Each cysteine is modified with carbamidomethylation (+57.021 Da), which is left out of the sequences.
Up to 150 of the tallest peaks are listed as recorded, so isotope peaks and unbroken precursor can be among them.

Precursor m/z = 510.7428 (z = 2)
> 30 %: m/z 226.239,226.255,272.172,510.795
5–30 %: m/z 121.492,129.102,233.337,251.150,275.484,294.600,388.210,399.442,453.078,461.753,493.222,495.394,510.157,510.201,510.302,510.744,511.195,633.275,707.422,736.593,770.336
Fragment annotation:
272.17: y2
633.28: y5
770.34: y6
251.15: b2
388.21: b3
461.75: precursor-H3PO4 2+
510.74: precursor 2+
Proposed peptide: IHHPPS(ph)PR
How sure: very likely, 90%
Other possibilities: none
Mods: phosphorylation on S6
Monoisotopic mass: 1019.4702 Da
Explained intensity: 27%
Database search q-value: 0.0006
Measured neutral mass: 1019.471 Da

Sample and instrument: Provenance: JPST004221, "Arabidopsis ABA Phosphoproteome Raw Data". Derived from Arabidopsis thaliana. Sample conditions: strain: Col-0; genotype: wild type; material: root; treatment: abscisic acid (ABA); dose: 50 µM; time: 0 min; extract: phosphopeptide enrichment (HAMMOC). Peptides were generated by digestion with trypsin. Fragment spectra were generated by HCD and measured on Q Exactive.